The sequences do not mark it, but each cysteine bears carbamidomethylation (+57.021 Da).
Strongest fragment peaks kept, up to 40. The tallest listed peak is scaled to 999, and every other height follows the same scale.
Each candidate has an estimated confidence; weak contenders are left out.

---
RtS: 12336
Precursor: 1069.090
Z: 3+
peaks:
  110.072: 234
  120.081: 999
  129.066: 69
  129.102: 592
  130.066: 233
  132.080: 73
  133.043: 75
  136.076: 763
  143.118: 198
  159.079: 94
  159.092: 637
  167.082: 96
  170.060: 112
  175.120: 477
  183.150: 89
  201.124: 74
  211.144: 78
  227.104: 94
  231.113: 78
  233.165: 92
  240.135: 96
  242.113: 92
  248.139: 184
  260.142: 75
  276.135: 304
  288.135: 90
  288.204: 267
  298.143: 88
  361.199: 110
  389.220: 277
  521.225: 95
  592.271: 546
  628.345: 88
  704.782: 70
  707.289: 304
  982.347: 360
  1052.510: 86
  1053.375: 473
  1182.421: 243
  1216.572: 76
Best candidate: QFLYGGCEGNANN(deam)FYTWEACDDACWR [35%]; QFLYGGCEGNAN(deam)NFYTWEACDDACWR [25%]; QFLYGGCEGN(deam)ANNFYTWEACDDACWR [25%]
The peaks do not settle the modification site.
Protein match: Tissue factor pathway inhibitor 2 (TFPI2, P48307); Residues: 63-88; Protein's organism: Homo sapiens
Fragment matches for the first candidate: 175.12 (y1); 361.20 (y2); 521.23 (y3); 592.27 (y4); 707.29 (y5); 982.35 (y7); 1053.38 (y8); 1182.42 (y9); 276.14 (b2); 389.22 (b3); 248.14 (a2); 288.14 (internal-TW); 120.08 (immonium F); 133.04 (immonium C(cam)); 136.08 (immonium Y); 159.09 (immonium W)

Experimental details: Species sampled: Homo sapiens. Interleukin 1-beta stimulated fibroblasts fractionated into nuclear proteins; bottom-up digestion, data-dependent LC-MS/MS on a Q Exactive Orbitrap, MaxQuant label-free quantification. Conditions of this sample: material: fibroblast cells; treatment: interleukin 1-beta; extract: nuclear protein fraction; method: data-dependent LC-MS/MS, Q Exactive, label-free. Digest: trypsin. The experiment used HCD for fragmentation.